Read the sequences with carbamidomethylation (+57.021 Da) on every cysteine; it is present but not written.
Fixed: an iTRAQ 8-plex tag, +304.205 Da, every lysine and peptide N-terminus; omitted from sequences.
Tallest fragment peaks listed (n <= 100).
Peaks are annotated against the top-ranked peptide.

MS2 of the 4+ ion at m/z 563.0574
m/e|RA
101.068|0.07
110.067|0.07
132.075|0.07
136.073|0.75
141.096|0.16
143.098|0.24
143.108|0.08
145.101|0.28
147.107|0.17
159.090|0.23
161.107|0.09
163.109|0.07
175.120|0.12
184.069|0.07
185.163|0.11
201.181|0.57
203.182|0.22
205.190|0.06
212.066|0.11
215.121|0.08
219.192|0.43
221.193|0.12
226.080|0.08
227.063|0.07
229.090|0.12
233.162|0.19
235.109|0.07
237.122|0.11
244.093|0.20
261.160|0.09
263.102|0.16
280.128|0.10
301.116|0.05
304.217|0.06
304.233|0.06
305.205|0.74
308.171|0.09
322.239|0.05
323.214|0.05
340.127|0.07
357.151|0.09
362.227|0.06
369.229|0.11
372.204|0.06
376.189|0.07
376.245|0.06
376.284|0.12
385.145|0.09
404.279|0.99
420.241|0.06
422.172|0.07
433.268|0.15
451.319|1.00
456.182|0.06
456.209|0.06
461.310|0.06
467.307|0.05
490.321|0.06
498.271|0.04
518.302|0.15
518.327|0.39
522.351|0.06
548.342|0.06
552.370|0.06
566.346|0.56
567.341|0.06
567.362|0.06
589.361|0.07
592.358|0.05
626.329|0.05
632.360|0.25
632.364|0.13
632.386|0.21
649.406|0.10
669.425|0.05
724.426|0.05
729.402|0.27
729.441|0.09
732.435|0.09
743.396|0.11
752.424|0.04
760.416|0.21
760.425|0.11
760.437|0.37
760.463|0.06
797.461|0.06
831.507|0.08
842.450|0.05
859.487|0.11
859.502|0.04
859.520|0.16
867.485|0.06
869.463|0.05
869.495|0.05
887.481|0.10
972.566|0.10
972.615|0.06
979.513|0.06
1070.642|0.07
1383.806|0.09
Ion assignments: y1 (451.319), y2 (566.346), y3 (729.402), y5 (887.481), b1 (404.279), b2 (518.327), b3 (632.364), b4 (760.425), b5 (859.487), b6 (972.566), y2-18 (548.342), y5-18 (869.463), b4-17 (743.396), a1 (376.284), a2 (490.321), internal NNQ (357.151), Imm-Y (136.073)
Candidates:
* VNNQVLFDQGTYDK 0.99
Mods: only the fixed ones | Formula: C86[13C]14H157N25[15N]2O31 | Theoretical neutral mass: 2248.1949 Da | Matched intensity: 34% | Bond coverage: 10 of 13 | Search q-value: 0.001 | Precursor neutral mass: 2248.200 Da | Residues the ladder does not order: F7-Q9, G10-T11

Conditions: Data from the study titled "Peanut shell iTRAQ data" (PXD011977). Sample species: Arachis hypogaea. Conditions of this sample: run type: fraction series; material: shell; extract: high-pH reversed-phase peptide fraction; itraq channels: mixed treatment conditions. The proteins had been digested by trypsin. Source instrument: TripleTOF 5600.